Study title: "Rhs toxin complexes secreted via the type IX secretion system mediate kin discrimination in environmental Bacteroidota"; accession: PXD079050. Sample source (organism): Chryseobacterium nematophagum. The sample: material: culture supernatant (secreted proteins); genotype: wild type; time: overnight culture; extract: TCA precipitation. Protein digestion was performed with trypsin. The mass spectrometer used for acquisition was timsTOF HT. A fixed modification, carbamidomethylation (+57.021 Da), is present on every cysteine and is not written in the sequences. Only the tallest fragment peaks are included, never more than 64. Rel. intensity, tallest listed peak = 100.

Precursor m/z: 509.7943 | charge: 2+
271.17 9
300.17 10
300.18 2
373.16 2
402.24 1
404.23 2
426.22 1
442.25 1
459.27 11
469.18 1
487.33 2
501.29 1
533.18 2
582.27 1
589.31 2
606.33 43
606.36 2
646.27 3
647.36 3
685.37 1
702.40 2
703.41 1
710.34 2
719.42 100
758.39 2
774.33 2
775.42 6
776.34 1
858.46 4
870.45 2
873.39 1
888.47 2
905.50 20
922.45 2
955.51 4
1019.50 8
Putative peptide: IWLFGNLR
Probability: 99%
Modifications: none
Molecular formula: C50H75N13O10
Calculated monoisotopic mass: 1017.5760 Da
Precursor mass error: -1.9 ppm
Backbone bonds with an ion: 5 of 7
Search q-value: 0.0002
Measured neutral mass: 1017.574 Da
Fragment assignments: 300.17 b2; 402.24 y3; 442.25 y4-17; 459.27 y4; 589.31 y5-17; 606.33 y5; 702.40 y6-17; 719.42 y6; 888.47 y7-17; 905.50 y7